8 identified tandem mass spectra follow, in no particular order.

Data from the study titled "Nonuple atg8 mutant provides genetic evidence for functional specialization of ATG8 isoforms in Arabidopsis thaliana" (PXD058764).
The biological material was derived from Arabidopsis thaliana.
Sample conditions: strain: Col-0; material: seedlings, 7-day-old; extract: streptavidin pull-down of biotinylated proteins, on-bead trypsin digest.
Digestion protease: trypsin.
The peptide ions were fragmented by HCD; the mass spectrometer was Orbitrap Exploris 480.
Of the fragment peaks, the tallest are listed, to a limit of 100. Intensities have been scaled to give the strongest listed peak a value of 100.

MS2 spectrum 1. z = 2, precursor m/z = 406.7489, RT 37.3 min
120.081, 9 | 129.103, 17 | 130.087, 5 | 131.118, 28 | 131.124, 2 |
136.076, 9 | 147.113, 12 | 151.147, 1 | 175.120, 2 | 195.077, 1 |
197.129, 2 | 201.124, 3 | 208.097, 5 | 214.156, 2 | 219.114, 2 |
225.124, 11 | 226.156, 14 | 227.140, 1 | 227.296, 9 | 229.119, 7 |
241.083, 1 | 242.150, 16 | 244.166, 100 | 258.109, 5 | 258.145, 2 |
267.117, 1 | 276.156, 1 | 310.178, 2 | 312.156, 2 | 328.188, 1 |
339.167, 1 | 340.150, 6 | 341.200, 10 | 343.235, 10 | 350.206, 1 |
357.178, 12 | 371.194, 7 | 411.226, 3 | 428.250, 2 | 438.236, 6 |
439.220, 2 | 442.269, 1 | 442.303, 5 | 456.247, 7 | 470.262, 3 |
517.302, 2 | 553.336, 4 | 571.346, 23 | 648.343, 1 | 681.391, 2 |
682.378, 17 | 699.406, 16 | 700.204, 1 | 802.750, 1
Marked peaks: y1 +K = 147.113, y2 +P = 244.166, y3 +V = 343.235, y4 +V = 442.303, y5 +E = 571.346, y6 +Q = 699.406, y6++ = 350.206, b2 +LQ = 242.150, b3 +E = 371.194, b4 +V = 470.262, y1-H2O = 129.103, y1-NH3 = 130.087, y2-H2O = 226.156, y2-NH3 = 227.140, y5-H2O = 553.336, y6-H2O = 681.391, y6-NH3 = 682.378, y6-H2O++ = 341.200, b2-NH3 = 225.124, a2 = 214.156, a4 = 442.269, internal VP = 197.129, internal EV-CO = 201.124, internal EV = 229.119, internal QE = 258.109, internal EVV-H2O = 310.178, internal EVV = 328.188, internal QEV-H2O = 339.167, internal QEV = 357.178, internal QEVV = 456.247
Hits: {"LQEVVPK": 0.99}
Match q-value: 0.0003 | Neutral mass: 811.483 Da

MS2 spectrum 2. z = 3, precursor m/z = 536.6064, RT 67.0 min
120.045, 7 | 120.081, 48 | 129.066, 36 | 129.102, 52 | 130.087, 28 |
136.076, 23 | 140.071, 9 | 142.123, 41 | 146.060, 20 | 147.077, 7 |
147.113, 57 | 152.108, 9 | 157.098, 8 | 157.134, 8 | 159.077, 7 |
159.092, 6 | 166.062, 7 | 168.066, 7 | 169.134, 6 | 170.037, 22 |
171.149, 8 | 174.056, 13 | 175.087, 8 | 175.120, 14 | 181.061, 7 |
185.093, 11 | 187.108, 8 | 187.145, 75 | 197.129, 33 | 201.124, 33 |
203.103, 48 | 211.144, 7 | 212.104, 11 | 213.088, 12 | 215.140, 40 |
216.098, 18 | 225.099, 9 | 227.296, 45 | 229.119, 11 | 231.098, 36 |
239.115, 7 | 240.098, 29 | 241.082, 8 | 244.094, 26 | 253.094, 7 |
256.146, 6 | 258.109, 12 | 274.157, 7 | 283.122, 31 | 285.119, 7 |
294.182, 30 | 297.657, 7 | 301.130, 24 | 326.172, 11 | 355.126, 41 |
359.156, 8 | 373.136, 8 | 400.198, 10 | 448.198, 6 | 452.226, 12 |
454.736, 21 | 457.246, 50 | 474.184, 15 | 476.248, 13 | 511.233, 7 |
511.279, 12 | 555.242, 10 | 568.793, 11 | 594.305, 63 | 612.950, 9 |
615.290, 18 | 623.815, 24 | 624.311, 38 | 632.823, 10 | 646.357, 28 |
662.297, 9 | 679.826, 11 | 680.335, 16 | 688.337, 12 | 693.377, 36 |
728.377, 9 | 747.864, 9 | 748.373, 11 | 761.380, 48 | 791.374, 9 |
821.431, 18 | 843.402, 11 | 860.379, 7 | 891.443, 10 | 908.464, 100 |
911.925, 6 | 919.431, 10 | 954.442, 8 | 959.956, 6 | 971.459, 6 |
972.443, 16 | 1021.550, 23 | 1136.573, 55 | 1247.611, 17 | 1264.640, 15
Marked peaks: y1 +K = 147.113, y2 +F = 294.182, y3 +Y = 457.246, y4 +H = 594.305, y4++ = 297.657, y5 +V = 693.377, y6 +Q = 821.431, y7 +S = 908.464, y7++ = 454.736, y8 +L = 1021.550, y8++ = 511.279, y9 +D = 1136.573, y9++ = 568.793, y10 +Q = 1264.640, y10++ = 632.823, y12++ +TE = 747.864, b2 +IT = 215.140, y1-H2O = 129.102, y1-NH3 = 130.087, y7-NH3 = 891.443, y10-NH3 = 1247.611, y10-H2O++ = 623.815, y10-NH3++ = 624.311, y11-H2O++ = 688.337, b2-H2O = 197.129, b3-H2O = 326.172, a2 = 187.145, internal LS = 201.124, internal TE-CO = 203.103, internal TE-H2O = 213.088, internal SQ = 216.098, internal DL = 229.119, internal TE = 231.098, internal EQ-H2O = 240.098, internal QD = 244.094, internal EQ = 258.109, internal HY = 301.130, internal EQD-H2O = 355.126, internal TEQ = 359.156, internal EQD = 373.136, internal VHY = 400.198, internal HYF = 448.198, internal SQVH = 452.226, internal TEQD = 474.184, imm(F) = 120.081, imm(Y) = 136.076, y12++ isotope = 748.373
Hits: {"ITEQDLSQVHYFK": 0.99}
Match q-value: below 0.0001 | Neutral mass: 1606.797 Da

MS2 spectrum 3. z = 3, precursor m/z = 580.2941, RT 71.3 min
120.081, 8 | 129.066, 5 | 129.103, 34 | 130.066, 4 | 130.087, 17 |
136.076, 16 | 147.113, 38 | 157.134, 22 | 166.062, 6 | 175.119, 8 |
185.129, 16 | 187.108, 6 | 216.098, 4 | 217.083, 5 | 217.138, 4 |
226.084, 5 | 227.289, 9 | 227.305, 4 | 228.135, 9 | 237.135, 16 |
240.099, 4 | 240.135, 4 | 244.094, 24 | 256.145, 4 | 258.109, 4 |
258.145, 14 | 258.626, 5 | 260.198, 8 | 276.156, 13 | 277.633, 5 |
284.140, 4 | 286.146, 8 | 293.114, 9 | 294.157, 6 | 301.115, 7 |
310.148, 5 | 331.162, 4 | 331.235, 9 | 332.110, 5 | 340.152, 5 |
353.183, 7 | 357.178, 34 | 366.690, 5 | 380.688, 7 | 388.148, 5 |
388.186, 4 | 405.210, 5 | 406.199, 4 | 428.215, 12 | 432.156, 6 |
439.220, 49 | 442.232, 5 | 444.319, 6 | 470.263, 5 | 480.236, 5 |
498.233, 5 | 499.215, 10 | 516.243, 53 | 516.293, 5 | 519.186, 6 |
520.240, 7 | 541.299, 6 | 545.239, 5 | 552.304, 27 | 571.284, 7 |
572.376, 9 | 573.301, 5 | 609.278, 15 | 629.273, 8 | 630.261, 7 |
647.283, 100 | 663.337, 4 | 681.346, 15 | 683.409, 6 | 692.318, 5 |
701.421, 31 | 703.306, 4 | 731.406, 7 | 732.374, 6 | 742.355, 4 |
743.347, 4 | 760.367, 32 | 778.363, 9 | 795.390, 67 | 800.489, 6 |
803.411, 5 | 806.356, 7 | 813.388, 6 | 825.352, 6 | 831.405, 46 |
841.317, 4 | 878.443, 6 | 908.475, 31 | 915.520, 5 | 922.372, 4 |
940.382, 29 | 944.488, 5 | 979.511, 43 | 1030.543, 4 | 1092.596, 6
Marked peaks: y1 +K = 147.113, y6 = 795.390, y7 +I = 908.475, y8 +A = 979.511, y9 +I = 1092.596, b4 = 516.243, b4++ = 258.626, b5 +M = 647.283, b6 +I = 760.367, b6++ = 380.688, b7 +A = 831.405, b8 +I = 944.488, y1-H2O = 129.103, y1-NH3 = 130.087, y6-NH3 = 778.363, b4-H2O = 498.233, b4-NH3 = 499.215, b5-H2O = 629.273, b5-NH3 = 630.261, b6-H2O = 742.355, b6-NH3 = 743.347, b7-H2O = 813.388, a6 = 732.374, a7 = 803.411, internal IA-CO = 157.134, internal IA = 185.129
Hits: {"ETERMIAIC[+45.9877]TELRK": 0.90}
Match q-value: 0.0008 | Neutral mass: 1737.860 Da

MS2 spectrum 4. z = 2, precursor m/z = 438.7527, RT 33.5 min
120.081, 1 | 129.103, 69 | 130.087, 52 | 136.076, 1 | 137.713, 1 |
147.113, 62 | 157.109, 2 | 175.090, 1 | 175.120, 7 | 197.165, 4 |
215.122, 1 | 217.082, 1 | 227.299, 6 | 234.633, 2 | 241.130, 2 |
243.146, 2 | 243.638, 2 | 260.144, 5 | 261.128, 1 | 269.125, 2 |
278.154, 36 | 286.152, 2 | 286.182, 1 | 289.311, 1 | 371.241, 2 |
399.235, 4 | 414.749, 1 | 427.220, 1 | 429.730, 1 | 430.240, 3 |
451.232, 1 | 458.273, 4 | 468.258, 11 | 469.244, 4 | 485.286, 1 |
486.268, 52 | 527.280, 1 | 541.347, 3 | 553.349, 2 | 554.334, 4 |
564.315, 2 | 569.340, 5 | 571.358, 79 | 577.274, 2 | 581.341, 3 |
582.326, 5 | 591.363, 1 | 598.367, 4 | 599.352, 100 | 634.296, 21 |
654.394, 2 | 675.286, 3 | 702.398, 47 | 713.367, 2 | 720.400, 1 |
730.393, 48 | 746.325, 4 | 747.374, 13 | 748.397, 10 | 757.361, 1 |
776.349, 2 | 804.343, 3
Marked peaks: y1 +K = 147.113, y2 +M = 278.154, y6 = 720.400, b2 +RE = 286.152, b3 +I = 399.235, b4 +S = 486.268, b4++ = 243.638, b5 +I = 599.352, b6 +M = 730.393, y1-H2O = 129.103, y1-NH3 = 130.087, y2-H2O = 260.144, y2-NH3 = 261.128, b2-NH3 = 269.125, b4-H2O = 468.258, b4-NH3 = 469.244, b4-H2O++ = 234.633, b5-H2O = 581.341, b5-NH3 = 582.326, b6-NH3 = 713.367, a3 = 371.241, a4 = 458.273, a5 = 571.358, a6 = 702.398, precursor-NH3++ = 430.240
Hits: {"REISIMK": 0.99}
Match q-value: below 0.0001 | Neutral mass: 875.491 Da

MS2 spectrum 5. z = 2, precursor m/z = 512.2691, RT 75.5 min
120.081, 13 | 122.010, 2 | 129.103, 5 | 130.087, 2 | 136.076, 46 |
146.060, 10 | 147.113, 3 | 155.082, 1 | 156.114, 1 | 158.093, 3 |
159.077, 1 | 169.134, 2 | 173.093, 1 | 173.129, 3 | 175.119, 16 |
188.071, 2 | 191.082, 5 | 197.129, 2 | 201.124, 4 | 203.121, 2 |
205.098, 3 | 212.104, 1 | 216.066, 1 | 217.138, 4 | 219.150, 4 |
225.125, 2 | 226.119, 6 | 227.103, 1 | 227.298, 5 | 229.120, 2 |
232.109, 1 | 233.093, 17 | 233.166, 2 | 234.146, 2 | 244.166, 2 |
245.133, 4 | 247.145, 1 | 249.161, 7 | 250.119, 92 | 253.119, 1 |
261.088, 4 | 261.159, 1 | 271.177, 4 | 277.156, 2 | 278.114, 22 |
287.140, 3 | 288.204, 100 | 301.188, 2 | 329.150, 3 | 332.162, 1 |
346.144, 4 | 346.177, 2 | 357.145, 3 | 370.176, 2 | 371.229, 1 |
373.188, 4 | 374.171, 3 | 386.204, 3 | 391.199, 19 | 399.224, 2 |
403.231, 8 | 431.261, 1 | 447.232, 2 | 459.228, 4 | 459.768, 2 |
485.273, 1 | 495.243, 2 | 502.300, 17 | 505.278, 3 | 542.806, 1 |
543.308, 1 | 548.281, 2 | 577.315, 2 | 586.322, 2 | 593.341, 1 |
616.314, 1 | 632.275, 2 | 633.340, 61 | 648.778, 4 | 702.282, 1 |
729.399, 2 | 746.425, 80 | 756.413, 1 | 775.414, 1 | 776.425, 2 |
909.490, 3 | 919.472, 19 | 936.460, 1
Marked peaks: y1 +R = 175.119, y2 +I = 288.204, y3 +D = 403.231, y4 +V = 502.300, y5 +M = 633.340, y6 +L = 746.425, y7 +Y = 909.490, b2 +NY = 278.114, b3 +L = 391.199, y1-NH3 = 158.093, y2-NH3 = 271.177, y3-NH3 = 386.204, y4-NH3 = 485.273, y5-NH3 = 616.314, y6-NH3 = 729.399, b2-NH3 = 261.088, b3-H2O = 373.188, b3-NH3 = 374.171, a2 = 250.119, internal DI-CO = 201.124, internal LM-CO = 217.138, internal DI = 229.120, internal LM = 245.133, internal YL-CO = 249.161, internal YL = 277.156, internal MVD = 346.144, internal LMVD = 459.228, imm(Y) = 136.076
Hits: {"NYLMVDIR": 0.99}
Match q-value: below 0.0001 | Neutral mass: 1022.524 Da

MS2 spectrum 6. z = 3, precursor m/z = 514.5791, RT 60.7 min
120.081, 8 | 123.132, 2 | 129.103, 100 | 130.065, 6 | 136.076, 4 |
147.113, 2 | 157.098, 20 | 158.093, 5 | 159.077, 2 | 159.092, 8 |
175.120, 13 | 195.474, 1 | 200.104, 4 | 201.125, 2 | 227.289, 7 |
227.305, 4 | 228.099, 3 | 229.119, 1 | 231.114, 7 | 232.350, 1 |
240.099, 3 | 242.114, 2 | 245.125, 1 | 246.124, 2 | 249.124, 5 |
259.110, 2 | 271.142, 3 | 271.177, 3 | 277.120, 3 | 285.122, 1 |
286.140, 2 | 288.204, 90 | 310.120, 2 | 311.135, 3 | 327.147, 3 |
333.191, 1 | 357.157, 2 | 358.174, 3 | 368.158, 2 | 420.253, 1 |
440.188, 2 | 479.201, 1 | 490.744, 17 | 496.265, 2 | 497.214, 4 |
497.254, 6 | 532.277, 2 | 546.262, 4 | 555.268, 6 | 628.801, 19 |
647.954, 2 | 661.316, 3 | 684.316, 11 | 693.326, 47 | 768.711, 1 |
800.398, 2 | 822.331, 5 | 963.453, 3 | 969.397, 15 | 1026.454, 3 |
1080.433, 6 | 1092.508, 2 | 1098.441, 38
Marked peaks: y1 +R = 175.120, y2 +L = 288.204, y4 +ED = 532.277, y5 +E = 661.316, y7++ +YR = 490.744, y8++ +E = 555.268, y9++ +F = 628.801, y10++ +E = 693.326, b2 +GV = 157.098, b3 +E = 286.140, b11++ = 684.316, y1-NH3 = 158.093, y2-NH3 = 271.177, y6-NH3 = 800.398, y7-NH3 = 963.453, y8-NH3 = 1092.508, y8-H2O++ = 546.262, a2 = 129.103, internal VE-CO = 201.125, internal VE = 229.119, internal EF-CO = 249.124, internal EF-H2O = 259.110, internal EF = 277.120, imm(F) = 120.081, imm(Y) = 136.076
Hits: {"GVEFEYREEDLR": 0.99}
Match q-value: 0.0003 | Protein: Glutathione S-transferase U19 (GSTU19, Q9ZRW8) | Position in protein: 27-38 | Neutral mass: 1540.715 Da

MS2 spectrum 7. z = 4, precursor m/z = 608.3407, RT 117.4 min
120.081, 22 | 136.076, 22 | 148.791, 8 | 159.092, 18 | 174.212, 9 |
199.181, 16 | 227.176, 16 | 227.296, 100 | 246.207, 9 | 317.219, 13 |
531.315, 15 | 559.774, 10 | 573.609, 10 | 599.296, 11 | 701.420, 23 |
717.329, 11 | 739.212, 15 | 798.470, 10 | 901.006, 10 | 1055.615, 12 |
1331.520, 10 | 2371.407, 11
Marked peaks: y3 +GLK = 317.219, y5 +VD = 531.315, y7 +GI = 701.420, y8 +P = 798.470, y11 +ISG = 1055.615, b2 +IL = 227.176, y18-NH3++ = 901.006, a2 = 199.181, imm(W) = 159.092
Hits: {"ILEWADIINAHVISGPGIVDGLK": 0.90}
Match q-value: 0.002 | Neutral mass: 2429.334 Da

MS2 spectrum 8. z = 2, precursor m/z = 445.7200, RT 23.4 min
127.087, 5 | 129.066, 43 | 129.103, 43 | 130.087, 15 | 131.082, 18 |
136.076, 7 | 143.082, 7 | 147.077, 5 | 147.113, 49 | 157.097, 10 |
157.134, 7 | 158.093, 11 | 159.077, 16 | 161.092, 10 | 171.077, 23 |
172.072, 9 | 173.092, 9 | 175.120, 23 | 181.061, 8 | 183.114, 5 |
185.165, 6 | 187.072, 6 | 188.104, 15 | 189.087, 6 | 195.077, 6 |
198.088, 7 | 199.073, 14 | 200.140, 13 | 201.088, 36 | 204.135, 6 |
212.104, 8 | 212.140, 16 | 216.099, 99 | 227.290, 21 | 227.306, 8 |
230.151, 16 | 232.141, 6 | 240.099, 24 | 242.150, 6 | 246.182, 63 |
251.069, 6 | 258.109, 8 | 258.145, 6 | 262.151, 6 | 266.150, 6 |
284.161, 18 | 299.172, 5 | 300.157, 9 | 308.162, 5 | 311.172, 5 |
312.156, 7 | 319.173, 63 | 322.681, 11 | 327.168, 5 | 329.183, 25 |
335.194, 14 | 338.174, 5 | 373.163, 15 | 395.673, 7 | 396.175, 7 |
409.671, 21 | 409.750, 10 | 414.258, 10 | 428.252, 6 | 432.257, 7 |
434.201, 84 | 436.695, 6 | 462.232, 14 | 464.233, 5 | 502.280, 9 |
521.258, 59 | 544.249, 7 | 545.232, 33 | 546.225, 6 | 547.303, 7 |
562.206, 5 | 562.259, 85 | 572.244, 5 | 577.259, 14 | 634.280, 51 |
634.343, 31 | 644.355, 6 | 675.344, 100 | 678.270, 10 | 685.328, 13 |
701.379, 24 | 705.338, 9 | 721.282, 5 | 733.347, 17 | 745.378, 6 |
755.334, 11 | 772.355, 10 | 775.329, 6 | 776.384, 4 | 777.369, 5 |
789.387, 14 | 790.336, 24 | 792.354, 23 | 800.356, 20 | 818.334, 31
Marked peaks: y1 +R = 175.120, y2 +G = 232.141, y3 +S = 319.173, y4 +D = 434.201, y5 +Q = 562.259, y6 +L = 675.344, y6++ = 338.174, y7 +N = 789.387, b2 +TN = 216.099, b3 +L = 329.183, y1-NH3 = 158.093, y5-H2O = 544.249, y5-NH3 = 545.232, y7-NH3 = 772.355, b2-H2O = 198.088, b2-NH3 = 199.073, b3-H2O = 311.172, b3-NH3 = 312.156, a2 = 188.104
Hits: {"TNLQDSGR": 0.99}
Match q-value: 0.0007 | Neutral mass: 889.425 Da